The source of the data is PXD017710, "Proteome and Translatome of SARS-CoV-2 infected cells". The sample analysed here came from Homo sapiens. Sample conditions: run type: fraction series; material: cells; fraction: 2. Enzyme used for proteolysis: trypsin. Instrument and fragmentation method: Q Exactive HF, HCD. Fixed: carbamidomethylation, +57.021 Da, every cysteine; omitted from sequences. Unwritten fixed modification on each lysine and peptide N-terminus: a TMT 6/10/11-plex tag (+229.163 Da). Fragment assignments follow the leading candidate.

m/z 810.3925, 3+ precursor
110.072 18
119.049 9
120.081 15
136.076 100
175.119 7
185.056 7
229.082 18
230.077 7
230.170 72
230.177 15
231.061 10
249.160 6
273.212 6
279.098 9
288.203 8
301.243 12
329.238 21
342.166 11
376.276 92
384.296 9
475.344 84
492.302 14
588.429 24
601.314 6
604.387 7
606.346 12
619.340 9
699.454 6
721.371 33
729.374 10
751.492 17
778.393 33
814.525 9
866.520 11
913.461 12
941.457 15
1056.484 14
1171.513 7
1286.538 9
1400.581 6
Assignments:
* 376.276 = y_1
* 475.344 = y_2
* 588.429 = y_3
* 751.492 = y_4
* 866.520 = y_5
* 329.238 = b_1
* 492.302 = b_2
* 606.346 = b_3
* 721.371 = b_4
* 778.393 = b_5
* 941.457 = b_6
* 1056.484 = b_7
* 1171.513 = b_8
* 1286.538 = b_9
* 1400.581 = b_10
* 301.243 = a_1
* 913.461 = a_6
* 230.077 = ND internal
* 231.061 = DD internal
* 279.098 = YD internal
* 136.076 = Y immonium
* 230.170 = intact tag
Potential peptides:
1. VYNDGYDDDNYDYIVK (99%)
Molecular formula: C104[13C]8H159N21[15N]2O37
Calculated monoisotopic mass: 2428.1476 Da
Precursor error: +3.3 ppm
Explained intensity: 78%
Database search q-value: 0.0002
Protein match: Dual specificity tyrosine-phosphorylation-regulated kinase 1A (DYRK1A, Q13627)
Position in protein: 135-150
Taxon: Homo sapiens